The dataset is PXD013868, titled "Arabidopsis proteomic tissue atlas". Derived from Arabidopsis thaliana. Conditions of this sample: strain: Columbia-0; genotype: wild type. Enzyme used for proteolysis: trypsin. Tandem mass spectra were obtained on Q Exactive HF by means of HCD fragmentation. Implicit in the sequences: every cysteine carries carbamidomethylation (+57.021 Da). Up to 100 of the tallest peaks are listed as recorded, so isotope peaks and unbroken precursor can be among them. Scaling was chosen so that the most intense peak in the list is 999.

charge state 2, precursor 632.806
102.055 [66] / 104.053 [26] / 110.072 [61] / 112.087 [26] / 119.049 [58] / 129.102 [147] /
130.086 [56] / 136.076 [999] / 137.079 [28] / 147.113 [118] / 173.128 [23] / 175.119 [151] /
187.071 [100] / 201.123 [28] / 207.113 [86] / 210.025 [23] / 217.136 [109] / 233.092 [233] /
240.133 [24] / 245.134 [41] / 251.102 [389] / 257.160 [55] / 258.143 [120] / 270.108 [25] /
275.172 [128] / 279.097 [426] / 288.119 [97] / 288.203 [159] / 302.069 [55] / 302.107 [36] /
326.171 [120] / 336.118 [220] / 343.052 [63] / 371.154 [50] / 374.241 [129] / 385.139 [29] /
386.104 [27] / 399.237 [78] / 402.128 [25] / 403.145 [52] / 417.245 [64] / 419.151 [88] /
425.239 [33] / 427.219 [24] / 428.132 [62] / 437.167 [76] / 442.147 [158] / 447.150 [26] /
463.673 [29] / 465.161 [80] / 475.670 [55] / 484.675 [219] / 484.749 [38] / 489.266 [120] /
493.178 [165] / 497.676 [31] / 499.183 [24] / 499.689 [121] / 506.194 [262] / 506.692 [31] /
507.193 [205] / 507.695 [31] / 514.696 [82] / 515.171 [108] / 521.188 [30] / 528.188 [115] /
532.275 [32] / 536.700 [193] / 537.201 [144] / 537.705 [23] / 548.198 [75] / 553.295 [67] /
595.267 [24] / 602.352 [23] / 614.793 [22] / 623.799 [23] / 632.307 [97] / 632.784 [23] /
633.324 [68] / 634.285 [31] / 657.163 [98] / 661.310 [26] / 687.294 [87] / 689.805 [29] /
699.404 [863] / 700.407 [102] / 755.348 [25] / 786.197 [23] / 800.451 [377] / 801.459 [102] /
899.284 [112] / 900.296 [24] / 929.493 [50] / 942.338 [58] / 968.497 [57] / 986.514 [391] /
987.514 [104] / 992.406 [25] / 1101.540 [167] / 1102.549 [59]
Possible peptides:
* YDGETPLDVQK	confident
Chemical formula: C55H85N13O21
Theoretical neutral mass: 1263.5983 Da
Matched intensity: 58%
Cleavages seen: 10 of 10
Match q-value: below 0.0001
Matched peaks:
E immonium: 102.055
y(1)-H2O: 129.102
y(1)-NH3: 130.086
Y immonium: 136.076
Y immonium isotope: 137.079
y(1): 147.113
int GE: 187.071
a(2): 251.102
y(2)-H2O: 257.160
y(2)-NH3: 258.143
int GET-H2O: 270.108
y(2): 275.172
b(2): 279.097
int GET: 288.119
int PLD: 326.171
b(3): 336.118
y(3): 374.241
int DGET: 403.145
int PLDV: 425.239
int TPLD: 427.219
a(4): 437.167
b(4)-H2O: 447.150
b(4): 465.161
y(4): 489.266
b(5)-H2O: 548.198
int PLDVQ: 553.295
y(5): 602.352
p-H2O^2+: 623.799
y(6): 699.404
y(6) isotope: 700.407
y(7): 800.451
y(7) isotope: 801.459
y(8): 929.493
y(9)-H2O: 968.497
y(9): 986.514
y(9) isotope: 987.514
y(10): 1101.540
y(10) isotope: 1102.549